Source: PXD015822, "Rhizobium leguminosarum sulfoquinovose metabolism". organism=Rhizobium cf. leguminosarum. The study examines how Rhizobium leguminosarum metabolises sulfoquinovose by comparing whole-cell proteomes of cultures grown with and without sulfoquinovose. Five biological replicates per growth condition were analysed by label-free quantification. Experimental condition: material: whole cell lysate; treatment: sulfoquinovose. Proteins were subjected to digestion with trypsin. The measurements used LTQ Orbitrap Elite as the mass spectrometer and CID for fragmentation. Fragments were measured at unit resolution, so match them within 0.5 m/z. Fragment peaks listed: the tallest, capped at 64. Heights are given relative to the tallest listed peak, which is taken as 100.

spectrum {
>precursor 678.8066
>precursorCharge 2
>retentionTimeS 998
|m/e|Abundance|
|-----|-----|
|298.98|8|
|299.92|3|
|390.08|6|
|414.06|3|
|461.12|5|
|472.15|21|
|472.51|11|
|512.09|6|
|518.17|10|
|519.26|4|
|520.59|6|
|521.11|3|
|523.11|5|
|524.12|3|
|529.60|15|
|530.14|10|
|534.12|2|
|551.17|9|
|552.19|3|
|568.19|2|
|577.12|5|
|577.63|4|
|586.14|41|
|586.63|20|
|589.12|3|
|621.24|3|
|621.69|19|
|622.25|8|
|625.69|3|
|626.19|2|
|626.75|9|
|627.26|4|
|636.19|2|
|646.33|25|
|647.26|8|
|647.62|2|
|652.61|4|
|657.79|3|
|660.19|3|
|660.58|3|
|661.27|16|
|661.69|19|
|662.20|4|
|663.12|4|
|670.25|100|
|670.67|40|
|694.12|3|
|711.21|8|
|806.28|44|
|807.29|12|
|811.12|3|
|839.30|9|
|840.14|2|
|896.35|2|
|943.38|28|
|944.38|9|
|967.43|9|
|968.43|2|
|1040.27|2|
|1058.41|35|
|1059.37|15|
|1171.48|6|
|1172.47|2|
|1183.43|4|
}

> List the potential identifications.
NAIDHC(+57.02)GAGAGGTR
Match probability: 0.99

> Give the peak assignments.
390.08 -> y4 | 414.06 -> b4 | 461.12 -> y5 | 472.15 -> y10++ | 518.17 -> y6 | 519.26 -> y6 isotope | 529.60 -> y11++ | 534.12 -> b5-NH3 | 551.17 -> b5 | 552.19 -> b5 isotope | 586.14 -> y12++ | 621.69 -> y13++ | 646.33 -> y8 | 647.26 -> y8 isotope | 670.25 -> p-H2O++ | 670.67 -> p-NH3++ | 711.21 -> b6 | 806.28 -> y9 | 807.29 -> y9 isotope | 839.30 -> b8 | 840.14 -> b8 isotope | 896.35 -> b9 | 943.38 -> y10 | 944.38 -> y10 isotope | 967.43 -> b10 | 968.43 -> b10 isotope | 1058.41 -> y11 | 1059.37 -> y11 isotope | 1171.48 -> y12 | 1172.47 -> y12 isotope

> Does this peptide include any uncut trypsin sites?
No site was missed.

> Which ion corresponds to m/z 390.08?
Peak at m/z 390.08, assigned y4: the last 4 residues (GGTR), charge 1+.